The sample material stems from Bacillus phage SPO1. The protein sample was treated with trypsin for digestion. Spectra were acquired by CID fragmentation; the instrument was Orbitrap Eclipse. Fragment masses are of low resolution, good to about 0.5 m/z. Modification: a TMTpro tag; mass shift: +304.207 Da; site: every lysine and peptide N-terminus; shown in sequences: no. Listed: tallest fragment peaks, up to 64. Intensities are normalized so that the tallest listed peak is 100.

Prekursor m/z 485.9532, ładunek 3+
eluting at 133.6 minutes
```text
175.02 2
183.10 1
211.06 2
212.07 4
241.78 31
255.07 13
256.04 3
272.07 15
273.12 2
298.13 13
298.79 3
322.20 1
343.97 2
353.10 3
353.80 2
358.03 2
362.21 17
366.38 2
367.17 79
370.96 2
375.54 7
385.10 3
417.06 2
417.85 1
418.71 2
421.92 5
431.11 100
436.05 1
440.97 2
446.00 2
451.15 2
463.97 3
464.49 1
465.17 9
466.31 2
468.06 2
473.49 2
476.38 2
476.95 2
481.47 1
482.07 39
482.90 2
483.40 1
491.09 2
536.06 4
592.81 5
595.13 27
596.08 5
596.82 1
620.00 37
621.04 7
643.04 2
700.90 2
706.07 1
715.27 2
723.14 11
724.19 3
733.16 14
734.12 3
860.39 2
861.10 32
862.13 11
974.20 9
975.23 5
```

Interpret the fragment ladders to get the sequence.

The precursor m/z of 485.9532 at charge 3+ translates to a neutral mass of 1454.838 Da.

Beginning at water plus a proton (19.018), read the y ions from the C-terminus:
y1 175.02: +156.00 = R
y2 272.07: +97.05 = P
y3 385.10: +113.03 = L/I
y4 482.07: +96.97 = P
y5 595.13: +113.06 = L/I
y6 723.14: +128.01 = Q
The whole peptide (MH+) lies 732.71 above the last y ion, matching an unresolved gap

b ions: N-terminus first, starting mass one proton (1.007):
b? 620.00: +618.99 = a gap, perhaps E + W, after taking off the terminal +304.21
b? 733.16: +113.16 = L/I
b? 861.10: +127.94 = Q
b? 974.20: +113.10 = L/I

Together the steps give <gap 618.99>LQLPLPR, with each open stretch written as its mass. Read L as L or I.

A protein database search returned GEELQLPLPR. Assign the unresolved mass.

[TMTpro]-GEE weighs 619.314, for the gap of 618.99.
Whole peptide: calculated 1454.842 Da, measured 1454.838.

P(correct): 0.99
Peak identities:
ion	m/z
y1	175.02
y2	272.07
y3	385.10
y4	482.07
y4 2+	241.78
y5	595.13
y5 2+	298.13
y6	723.14
y6 2+	362.21
y7 2+	418.71
b3	620.00
b4	733.16
b5	861.10
b5 2+	431.11
b6	974.20
b7 2+	536.06
b8 2+	592.81
y2-NH3	255.07
y4-H2O	463.97
y4-NH3	465.17
b4 2+ or y3-H2O	367.17
y4-NH3 iso1	466.31
y4 iso1	482.90
y5 iso1	596.08
b3 iso1	621.04
y6 iso1	724.19
b4 iso1	734.12
b5 iso1	862.13
b6 iso1	975.23